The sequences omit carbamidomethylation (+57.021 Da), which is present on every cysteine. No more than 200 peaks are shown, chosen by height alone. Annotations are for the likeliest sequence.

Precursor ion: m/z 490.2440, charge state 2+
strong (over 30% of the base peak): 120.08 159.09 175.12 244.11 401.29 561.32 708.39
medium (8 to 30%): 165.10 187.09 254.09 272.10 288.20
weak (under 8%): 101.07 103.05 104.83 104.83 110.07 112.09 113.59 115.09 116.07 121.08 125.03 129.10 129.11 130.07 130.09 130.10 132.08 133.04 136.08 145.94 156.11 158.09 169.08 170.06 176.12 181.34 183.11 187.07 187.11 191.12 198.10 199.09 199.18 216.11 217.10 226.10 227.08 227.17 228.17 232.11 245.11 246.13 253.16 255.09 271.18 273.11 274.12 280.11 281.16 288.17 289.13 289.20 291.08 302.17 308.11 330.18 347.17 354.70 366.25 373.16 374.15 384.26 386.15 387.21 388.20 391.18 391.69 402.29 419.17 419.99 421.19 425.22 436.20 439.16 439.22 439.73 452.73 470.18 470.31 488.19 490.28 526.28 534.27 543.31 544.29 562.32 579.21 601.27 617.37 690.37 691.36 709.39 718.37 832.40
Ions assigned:
y(1) +R: 175.12
y(2) +L: 288.20
y(3) +L: 401.29
y(4) +C: 561.32
y(4)++: 281.16
y(5) +F: 708.39
y(5)++: 354.70
b(2) +[Formyl]-GW: 272.10
b(3) +F: 419.17
y(1)-NH3: 158.09
y(2)-NH3: 271.18
y(3)-NH3: 384.26
y(4)-H2O: 543.31
y(4)-NH3: 544.29
y(5)-NH3: 691.36
y(6)-NH3++: 439.22
b(2)-H2O: 254.09
a(2): 244.11
a(3): 391.18
internal LL-CO: 199.18
internal LL: 227.17
internal CL-CO: 246.13
internal CL: 274.12
internal FC-CO: 280.11
internal FC: 308.11
internal CLL: 387.21
internal FCL: 421.19
internal FCLL: 534.27
imm R-NH3: 112.09
imm F: 120.08
imm R: 129.11
imm C(cam): 133.04
imm W: 159.09
imm F isotope: 121.08
y(1) isotope: 176.12
a(2) isotope: 245.11
b(2)-H2O isotope: 255.09
b(2) isotope: 273.11
y(3) isotope: 402.29
y(4) isotope: 562.32
y(5) isotope: 709.39
Best match: [Formyl]-GWFCLLR, good
Formula: C46H66N12O10S | Intensity explained: 83% | Bonds covered: 5 of 6 | Protein match: Amino acid transporter heavy chain SLC3A1 (Slc3a1, Q91WV7) | Residues: 567-573 | Protein's organism: Mus musculus | Measured neutral mass: 978.473 Da

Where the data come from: The sample was sourced from Mus musculus. The sample: genotype: wild type; material: kidney; extract: integral membrane fraction (carbonate-extracted); time: adult. Protein digestion was performed with trypsin.